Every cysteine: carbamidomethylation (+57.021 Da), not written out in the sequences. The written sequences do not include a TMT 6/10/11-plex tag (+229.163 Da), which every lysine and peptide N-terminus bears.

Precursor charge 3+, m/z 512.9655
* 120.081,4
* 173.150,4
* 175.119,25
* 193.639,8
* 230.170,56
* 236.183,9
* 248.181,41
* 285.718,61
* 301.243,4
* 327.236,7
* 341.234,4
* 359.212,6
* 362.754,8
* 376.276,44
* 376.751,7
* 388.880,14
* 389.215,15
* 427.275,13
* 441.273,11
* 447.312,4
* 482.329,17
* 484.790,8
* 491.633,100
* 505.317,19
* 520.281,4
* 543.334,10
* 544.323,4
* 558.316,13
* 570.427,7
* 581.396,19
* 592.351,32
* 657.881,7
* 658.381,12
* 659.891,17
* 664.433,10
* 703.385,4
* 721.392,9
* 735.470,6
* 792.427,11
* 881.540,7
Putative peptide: RLVM(+15.99)AESEK, very strong
Mods: oxidation on M4 | Elemental formula: C60[13C]8H119N15[15N]2O20S | Theoretical neutral mass: 1535.8747 Da | Mass error: -0.0 ppm | Share of listed intensity explained: 50% | Bonds covered: 6 of 8 | Observed mass: 1535.875 Da | Residues whose order the peaks leave open: L2-M4
Marked peaks: 376.276: y1, 505.317: y2, 592.351: y3, 721.392: y4, 792.427: y5, 193.639: b1++, 703.385: y4-H2O, 482.329: b2-NH3, 581.396: b3-NH3, 881.540: b6-CH4SO, 570.427: a3, 491.633: prec-CH4SO+++, 230.170: cleaved tag

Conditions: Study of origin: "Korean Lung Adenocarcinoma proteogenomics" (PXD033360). Taxonomy: Homo sapiens. Cleavage enzyme: trypsin. Mass spectrometer: Q Exactive. Fragmentation method: HCD.